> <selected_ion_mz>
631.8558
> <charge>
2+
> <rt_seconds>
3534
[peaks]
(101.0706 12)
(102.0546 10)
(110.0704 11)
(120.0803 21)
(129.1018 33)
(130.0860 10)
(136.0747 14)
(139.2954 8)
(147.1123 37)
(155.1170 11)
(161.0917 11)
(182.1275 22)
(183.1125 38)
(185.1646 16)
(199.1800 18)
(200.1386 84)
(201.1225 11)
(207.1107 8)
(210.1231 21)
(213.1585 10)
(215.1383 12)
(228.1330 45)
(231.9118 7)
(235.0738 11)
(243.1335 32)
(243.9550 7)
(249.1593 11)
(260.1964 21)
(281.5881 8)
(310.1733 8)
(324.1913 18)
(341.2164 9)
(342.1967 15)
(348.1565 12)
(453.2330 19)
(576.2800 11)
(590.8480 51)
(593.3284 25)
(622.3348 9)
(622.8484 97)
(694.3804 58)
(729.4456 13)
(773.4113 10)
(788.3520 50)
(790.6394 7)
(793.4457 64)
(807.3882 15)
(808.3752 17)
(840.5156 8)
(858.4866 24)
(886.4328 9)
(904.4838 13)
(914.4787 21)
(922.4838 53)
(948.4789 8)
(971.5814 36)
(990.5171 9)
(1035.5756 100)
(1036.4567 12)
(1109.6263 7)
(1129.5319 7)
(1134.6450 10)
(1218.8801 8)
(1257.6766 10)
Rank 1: QVLEVTSM[Oxidation]VLK, 99%
Theoretical neutral mass: 1261.6952 Da
Precursor mass error: +1.5 ppm
Intensity explained: 65%
Protein's organism: Homo sapiens
Peaks accounted for:
m/z 101.0706: a1
m/z 102.0546: E immonium
m/z 129.1018: y1-H2O
m/z 130.0860: y1-NH3
m/z 147.1123: y1
m/z 183.1125: internal VT-H2O
m/z 185.1646: internal VL-CO
m/z 200.1386: a2
m/z 201.1225: internal VT
m/z 210.1231: b2-H2O
m/z 213.1585: internal VL
m/z 215.1383: internal LE-CO
m/z 228.1330: b2
m/z 235.0738: internal SM[Oxidation]
m/z 243.1335: internal LE
m/z 260.1964: y2
m/z 324.1913: b3-NH3
m/z 341.2164: b3
m/z 453.2330: b4-NH3
m/z 593.3284: y5
m/z 622.8484: precursor-H2O++
m/z 694.3804: y6
m/z 729.4456: y7-CH4SO
m/z 793.4457: y7
m/z 858.4866: y8-CH4SO
m/z 886.4328: b8-H2O
m/z 904.4838: y8-H2O
m/z 922.4838: y8
m/z 1035.5756: y9
m/z 1134.6450: y10

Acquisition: The biological material was derived from Homo sapiens. Cleaved with trypsin. The technique used to fragment the peptides was HCD.